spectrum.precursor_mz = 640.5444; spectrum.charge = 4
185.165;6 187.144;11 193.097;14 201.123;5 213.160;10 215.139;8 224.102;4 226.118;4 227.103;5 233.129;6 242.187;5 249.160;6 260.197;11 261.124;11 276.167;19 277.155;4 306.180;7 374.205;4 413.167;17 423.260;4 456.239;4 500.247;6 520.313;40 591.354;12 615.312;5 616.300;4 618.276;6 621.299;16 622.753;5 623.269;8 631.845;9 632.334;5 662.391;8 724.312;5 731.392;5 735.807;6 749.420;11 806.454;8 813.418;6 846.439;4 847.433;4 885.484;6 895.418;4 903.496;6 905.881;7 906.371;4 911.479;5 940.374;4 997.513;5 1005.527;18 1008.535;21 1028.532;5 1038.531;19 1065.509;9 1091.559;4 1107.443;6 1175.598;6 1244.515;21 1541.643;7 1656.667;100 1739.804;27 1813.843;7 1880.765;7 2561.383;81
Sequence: [Carbamidomethyl]-YC[Carbamidomethyl]RPESQEHPEADPGSAAPYLK, possible or YC[Carbamidomethyl]RPESQE[Carbamidomethyl]HPEADPGSAAPYLK, unlikely or YC[Carbamidomethyl]RPE[Carbamidomethyl]SQEHPEADPGSAAPYLK, unlikely
Precursor neutral mass: 2558.148 Da
Assigned peaks (best match):
m/z 1656.667: b13
m/z 520.313: y4
m/z 1244.515: b9
m/z 413.167: int(PEAD)
m/z 193.097: a1
m/z 591.354: y5
m/z 260.197: y2
m/z 749.420: y7
m/z 662.391: y6
m/z 1541.643: b12
m/z 1880.765: b16-NH3
m/z 905.881: b15^2
m/z 903.496: y9
m/z 885.484: y9-H2O
m/z 735.807: b11^2
m/z 1107.443: b8
m/z 622.753: b9^2
m/z 242.187: y2-H2O
m/z 374.205: int(PYL)
m/z 423.260: y3
m/z 940.374: b16-H2O^2

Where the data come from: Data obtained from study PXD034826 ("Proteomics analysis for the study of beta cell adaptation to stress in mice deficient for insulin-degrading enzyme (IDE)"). The analysed material came from Mus musculus. Sample conditions: strain: NOD; material: pancreatic islets. Protein cleavage by trypsin. Data were collected on timsTOF. Fragment peaks have been charge-reduced to 1+ wherever their charge could be determined.